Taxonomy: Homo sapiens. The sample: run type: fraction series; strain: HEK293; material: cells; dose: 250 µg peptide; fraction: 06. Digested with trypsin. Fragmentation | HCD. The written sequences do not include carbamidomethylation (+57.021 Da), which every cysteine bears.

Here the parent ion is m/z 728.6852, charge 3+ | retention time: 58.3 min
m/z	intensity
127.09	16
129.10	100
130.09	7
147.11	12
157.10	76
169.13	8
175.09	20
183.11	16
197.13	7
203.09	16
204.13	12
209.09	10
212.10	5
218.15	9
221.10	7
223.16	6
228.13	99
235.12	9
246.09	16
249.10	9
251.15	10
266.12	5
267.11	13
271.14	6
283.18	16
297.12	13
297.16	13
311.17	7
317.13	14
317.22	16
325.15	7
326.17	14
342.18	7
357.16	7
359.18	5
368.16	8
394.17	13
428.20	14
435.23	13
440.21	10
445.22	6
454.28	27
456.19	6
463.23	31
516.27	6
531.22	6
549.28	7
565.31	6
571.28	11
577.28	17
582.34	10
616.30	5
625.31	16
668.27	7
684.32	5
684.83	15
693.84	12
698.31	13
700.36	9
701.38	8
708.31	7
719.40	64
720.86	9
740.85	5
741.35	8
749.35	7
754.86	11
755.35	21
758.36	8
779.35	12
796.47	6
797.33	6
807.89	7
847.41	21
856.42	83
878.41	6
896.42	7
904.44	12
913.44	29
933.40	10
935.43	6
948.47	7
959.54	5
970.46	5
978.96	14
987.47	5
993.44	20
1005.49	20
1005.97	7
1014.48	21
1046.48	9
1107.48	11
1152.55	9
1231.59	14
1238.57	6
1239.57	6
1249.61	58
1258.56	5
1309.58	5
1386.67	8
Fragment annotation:
y1 +K 147.11
y2 +G 204.13
y3 +I 317.22
y4 +H 454.28
y5 +Q 582.34
y6 +H 719.40
y9 +GGN[Deamidated] 948.47
y10 +G 1005.49
y11 +F 1152.55
y12 +P 1249.61
y12++ 625.31
y13 +H 1386.67
y13++ 693.84
y14++ +E 758.36
y15++ +V 807.89
y16++ +P 856.42
y17++ +N 913.44
y18++ +M 978.96
y19++ +A 1014.48
b2 +GV 157.10
b3 +A 228.13
b4 +M 359.18
y1-NH3 130.09
y5-NH3 565.31
y14-H2O++ 749.35
y16-H2O++ 847.41
y17-H2O++ 904.44
y19-NH3++ 1005.97
b5-NH3 456.19
a2 129.10
int(PV-CO) 169.13
int(AM-CO) 175.09
int(PV) 197.13
int(AM) 203.09
int(NP) 212.10
int(HI-CO) 223.16
int(HP) 235.12
int(MN) 246.09
int(EH-H2O) 249.10
int(HI) 251.15
int(HQ) 266.12
int(EH) 267.11
int(NPV) 311.17
int(AMN) 317.13
int(PVE) 326.17
int(NPVE) 440.21
int(PVEH) 463.23
int(HQHI) 516.27
int(PFGGGN[Deamidated]) 531.22
Best candidate: GVAMNPVEHPFGGGN[Deamidated]HQHIGK (secure)
Modified residues: deamidation on N15 | Monoisotopic mass: 2183.0331 Da | Bond coverage: 17 of 20 | Taxon: Homo sapiens | Precursor neutral mass: 2183.034 Da